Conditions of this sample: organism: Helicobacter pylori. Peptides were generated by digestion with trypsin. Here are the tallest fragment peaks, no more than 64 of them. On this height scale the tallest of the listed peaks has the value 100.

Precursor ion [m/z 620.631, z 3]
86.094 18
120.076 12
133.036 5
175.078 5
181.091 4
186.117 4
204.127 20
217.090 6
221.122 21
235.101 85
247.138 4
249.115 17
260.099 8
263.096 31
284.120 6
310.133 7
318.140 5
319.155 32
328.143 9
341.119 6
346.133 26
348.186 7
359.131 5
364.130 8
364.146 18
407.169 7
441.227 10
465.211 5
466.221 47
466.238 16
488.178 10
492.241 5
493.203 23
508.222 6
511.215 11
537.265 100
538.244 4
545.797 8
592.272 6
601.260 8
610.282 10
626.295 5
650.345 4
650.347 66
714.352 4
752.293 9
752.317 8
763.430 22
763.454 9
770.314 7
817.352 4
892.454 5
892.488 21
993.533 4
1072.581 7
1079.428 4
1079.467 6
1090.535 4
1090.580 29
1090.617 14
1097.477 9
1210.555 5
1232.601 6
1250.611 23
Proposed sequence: DFTFVC[Carbamidomethyl]PTEIIAFDK[Carbamidomethyl]
ID confidence: fair
Other candidates: DFTFVC[Carbamidomethyl]PTEIIAFD[Carbamidomethyl]K - speculative
The site of the modification is ambiguous.
Ions assigned for the leading candidate:
| m/z | ion |
|---|---|
| 204.127 | y1 |
| 319.155 | y2 |
| 466.238 | y3 |
| 537.265 | y4 |
| 650.347 | y5 |
| 763.430 | y6 |
| 892.488 | y7 |
| 993.533 | y8 |
| 1090.580 | y9 |
| 545.797 | y9^2 |
| 1250.611 | y10 |
| 263.096 | b2 |
| 364.146 | b3 |
| 511.215 | b4 |
| 610.282 | b5 |
| 770.314 | b6 |
| 1097.477 | b9 |
| 1210.555 | b10 |
| 1072.581 | y9-H2O |
| 1232.601 | y10-H2O |
| 346.133 | b3-H2O |
| 493.203 | b4-H2O |
| 592.272 | b5-H2O |
| 752.317 | b6-H2O |
| 1079.467 | b9-H2O |
| 235.101 | a2 |
| 247.138 | FV internal |
| 310.133 | PTE-H2O internal |
| 328.143 | PTE internal |
| 348.186 | TFV internal |
| 359.131 | C[Carbamidomethyl]PT internal |
| 407.169 | FVC[Carbamidomethyl] internal |
| 441.227 | PTEI internal |
| 488.178 | C[Carbamidomethyl]PTE internal |
| 508.222 | TFVC[Carbamidomethyl] internal |
| 86.094 | Imm-L/I |